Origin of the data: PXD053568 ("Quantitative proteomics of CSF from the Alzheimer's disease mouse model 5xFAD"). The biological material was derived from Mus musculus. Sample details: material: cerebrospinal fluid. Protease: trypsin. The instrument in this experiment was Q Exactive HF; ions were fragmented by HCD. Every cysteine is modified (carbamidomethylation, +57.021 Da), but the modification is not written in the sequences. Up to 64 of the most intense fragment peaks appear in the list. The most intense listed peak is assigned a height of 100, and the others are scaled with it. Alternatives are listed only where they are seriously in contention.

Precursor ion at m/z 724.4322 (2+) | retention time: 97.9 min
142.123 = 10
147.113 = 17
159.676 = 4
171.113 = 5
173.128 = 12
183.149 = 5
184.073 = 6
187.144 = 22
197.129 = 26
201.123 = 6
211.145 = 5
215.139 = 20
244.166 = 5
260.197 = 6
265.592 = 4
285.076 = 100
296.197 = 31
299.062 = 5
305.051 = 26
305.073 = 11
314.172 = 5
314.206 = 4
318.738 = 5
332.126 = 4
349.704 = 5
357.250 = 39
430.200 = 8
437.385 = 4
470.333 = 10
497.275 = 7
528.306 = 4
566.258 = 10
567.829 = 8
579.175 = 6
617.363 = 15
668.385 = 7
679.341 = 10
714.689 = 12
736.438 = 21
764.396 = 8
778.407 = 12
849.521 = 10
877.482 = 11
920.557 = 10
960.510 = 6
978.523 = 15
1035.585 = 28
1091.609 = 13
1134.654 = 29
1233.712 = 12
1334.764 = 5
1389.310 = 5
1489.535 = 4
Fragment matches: 147.113 y1 +K, 260.197 y2 +L, 357.250 y3 +P, 470.333 y4 +I, 736.438 y6 +HE, 849.521 y7 +L, 920.557 y8 +A, 1035.585 y9 +D, 1134.654 y10 +V, 567.829 y10++, 1233.712 y11 +V, 617.363 y11++, 1334.764 y12 +T, 215.139 b2 +IT, 314.206 b3 +V, 528.306 b5 +VD, 978.523 b9, 1091.609 b10 +I, 197.129 b2-H2O, 296.197 b3-H2O, 960.510 b9-H2O, 187.144 a2, 173.128 TV-CO internal, 183.149 IP-CO internal, 201.123 TV internal, 211.145 IP internal, 314.172 VVD internal
Interpretation: ITVVDALHEIPLK (99%)
Mods: none
Formula: C67H114N16O19
Theoretical neutral mass: 1446.8446 Da
Precursor neutral mass: 1446.850 Da